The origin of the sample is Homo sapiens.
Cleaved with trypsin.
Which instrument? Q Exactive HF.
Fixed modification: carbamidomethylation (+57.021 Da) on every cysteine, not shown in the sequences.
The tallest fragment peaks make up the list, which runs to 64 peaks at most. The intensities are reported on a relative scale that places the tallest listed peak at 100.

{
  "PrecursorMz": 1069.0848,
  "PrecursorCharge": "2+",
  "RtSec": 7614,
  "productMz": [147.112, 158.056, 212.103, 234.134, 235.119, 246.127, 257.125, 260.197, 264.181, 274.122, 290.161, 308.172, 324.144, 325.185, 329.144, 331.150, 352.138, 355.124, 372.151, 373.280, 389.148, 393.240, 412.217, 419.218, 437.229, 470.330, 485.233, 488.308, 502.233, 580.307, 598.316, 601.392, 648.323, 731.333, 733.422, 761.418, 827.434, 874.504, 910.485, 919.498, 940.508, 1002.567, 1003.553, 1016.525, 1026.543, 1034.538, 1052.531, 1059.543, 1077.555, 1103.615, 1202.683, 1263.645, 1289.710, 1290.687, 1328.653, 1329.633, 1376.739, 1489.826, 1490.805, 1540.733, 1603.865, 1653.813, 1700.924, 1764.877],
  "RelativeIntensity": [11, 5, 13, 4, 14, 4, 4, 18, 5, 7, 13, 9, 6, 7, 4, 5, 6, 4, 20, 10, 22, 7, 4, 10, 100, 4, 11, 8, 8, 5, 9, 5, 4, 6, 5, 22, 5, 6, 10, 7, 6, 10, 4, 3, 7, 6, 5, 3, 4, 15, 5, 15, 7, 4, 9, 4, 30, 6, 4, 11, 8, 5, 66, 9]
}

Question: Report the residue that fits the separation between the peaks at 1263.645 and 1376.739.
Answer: The separation is 113.094, consistent with leucine or isoleucine (L/I) at residue mass 113.084.

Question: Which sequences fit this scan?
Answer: IWHPNISSVTGAICLDILK - fairly high

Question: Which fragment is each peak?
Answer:
b3: 437.23
y16: 1700.92
b13: 1376.74
CLD internal: 389.15
y2: 260.20
y10: 1103.62
b12: 1263.65
HP internal: 235.12
PN internal: 212.10
y1: 147.11
y17-H2O²⁺: 910.49
y9: 1002.57
y3: 373.28
b3-H2O: 419.22
b16: 1764.88
PNISSV internal: 598.32
y15: 1603.87
y4: 488.31
ICLD internal: 502.23
y12: 1289.71
PNI internal: 325.19
y17²⁺: 919.50
IC internal: 274.12
WH internal: 324.14
y7: 874.50
y14: 1489.83
b9: 1034.54
y5: 601.39
y11: 1202.68
PNIS internal: 412.22
b5: 648.32
IC-CO internal: 246.13
b9-H2O: 1016.53